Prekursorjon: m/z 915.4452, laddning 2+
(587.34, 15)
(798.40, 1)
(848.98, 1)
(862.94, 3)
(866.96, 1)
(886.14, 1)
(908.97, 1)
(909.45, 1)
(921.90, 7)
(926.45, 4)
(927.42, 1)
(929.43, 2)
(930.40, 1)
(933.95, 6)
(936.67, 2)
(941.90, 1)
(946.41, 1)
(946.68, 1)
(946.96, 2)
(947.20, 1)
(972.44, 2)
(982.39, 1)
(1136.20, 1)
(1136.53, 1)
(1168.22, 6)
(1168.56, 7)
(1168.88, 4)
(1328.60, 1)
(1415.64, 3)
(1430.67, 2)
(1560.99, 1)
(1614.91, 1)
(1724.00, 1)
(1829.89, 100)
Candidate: TLSISC[+57.0215]EIEGSEYTIK
Est. probability: 90%
Calculated mass: 1828.8764 Da
Precursor mass error: -0.3 ppm
Bonds covered: 4 of 15
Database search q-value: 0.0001
Protein: Type III restriction-modification system subunit M (CSP5_1792, A0A1N5WEL5)
Measured neutral mass: 1828.876 Da
Order not fixed by the main ion series: T1-I4, E7-I8, E9-K16
Explained peaks: y8 = 926.45, y10 = 1168.56, y11 = 1328.60, y12 = 1415.64, parent = 1829.89

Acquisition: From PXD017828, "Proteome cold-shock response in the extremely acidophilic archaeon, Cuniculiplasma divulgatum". The analysed material came from Cuniculiplasma divulgatum. Recorded for this sample: strain: S5 (JCM 30642T); material: cells; medium: modified DSMZ medium 88. The proteins were cleaved with trypsin.